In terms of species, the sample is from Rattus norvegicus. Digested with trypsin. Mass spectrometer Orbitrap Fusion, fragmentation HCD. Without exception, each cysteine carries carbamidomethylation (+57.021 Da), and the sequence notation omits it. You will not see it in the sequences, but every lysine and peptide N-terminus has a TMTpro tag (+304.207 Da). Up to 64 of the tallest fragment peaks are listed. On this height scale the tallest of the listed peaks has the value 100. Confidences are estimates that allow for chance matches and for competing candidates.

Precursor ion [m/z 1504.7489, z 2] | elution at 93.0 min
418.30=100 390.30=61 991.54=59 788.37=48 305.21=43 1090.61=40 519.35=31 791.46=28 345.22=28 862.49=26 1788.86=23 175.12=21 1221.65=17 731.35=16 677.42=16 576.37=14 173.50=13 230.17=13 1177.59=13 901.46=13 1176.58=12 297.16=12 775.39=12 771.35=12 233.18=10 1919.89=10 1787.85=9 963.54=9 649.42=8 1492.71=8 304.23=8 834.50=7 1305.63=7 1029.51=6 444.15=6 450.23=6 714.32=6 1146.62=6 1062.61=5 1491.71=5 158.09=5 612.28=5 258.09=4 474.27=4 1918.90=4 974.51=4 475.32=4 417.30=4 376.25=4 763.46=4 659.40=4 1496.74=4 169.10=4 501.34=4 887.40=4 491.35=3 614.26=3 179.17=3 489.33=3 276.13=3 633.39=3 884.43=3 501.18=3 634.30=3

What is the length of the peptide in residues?
Its length is 24 residues.

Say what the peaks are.
175.12 → y1+
345.22 → y3+
474.27 → y4+
634.30 → y5+
731.35 → y6+
788.37 → y7+
901.46 → y8+
1029.51 → y9+
1176.58 → y10+
1305.63 → y11+
1491.71 → y12+
1787.85 → y15+
1918.90 → y16+
418.30 → b1+
519.35 → b2+
576.37 → b3+
677.42 → b4+
791.46 → b5+
862.49 → b6+
991.54 → b7+
1090.61 → b8+
1221.65 → b9+
158.09 → y1-NH3+
714.32 → y6-NH3+
771.35 → y7-NH3+
884.43 → y8-NH3+
501.34 → b2-H2O+
659.40 → b4-H2O+
974.51 → b7-NH3+
390.30 → a1+
491.35 → a2+
649.42 → a4+
763.46 → a5+
834.50 → a6+
963.54 → a7+
1062.61 → a8+
169.10 → internal PA
258.09 → internal PC
276.13 → internal FQ
297.16 → internal PAQ
444.15 → internal GPCE
612.28 → internal PAQWE
305.21 → cleaved tag
1177.59 → y10+ isotope
1492.71 → y12+ isotope

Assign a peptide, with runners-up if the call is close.
ITGTNAEVMPAQWEFQIGPCEGIR [0.99]

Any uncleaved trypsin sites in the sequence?
No missed cleavages.

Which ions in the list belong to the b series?
b1, b2, b3, b4, b5, b6, b7, b8 and b9.